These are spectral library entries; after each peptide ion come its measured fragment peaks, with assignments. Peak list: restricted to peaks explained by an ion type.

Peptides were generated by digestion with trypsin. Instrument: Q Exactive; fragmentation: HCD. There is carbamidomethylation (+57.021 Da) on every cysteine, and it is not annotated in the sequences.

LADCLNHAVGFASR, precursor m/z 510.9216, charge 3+
110.0717 999 Imm-H
120.0812 726 Imm-F
133.0433 220 Imm-C(cam)
157.1337 890 a2
159.0764 104 internal AS
175.1189 441 y1
185.1285 530 b2
276.0658 268 internal DC
300.1570 109 b3
316.1655 130 y3-NH3
333.1831 244 y3
347.1023 175 internal ADC
414.2154 100 y8-NH3++
422.7253 235 y8++
479.7484 224 y9++
536.2908 115 y10++
537.2800 832 y5
616.2935 408 y11++
636.3489 677 y6
665.2959 212 y12-NH3++
673.8176 711 y12++
700.8193 225 y13-NH3++
707.3855 832 y7
709.3364 761 y13++
844.4409 453 y8
958.4810 363 y9
1071.5583 103 y10
Chance of being right: 99%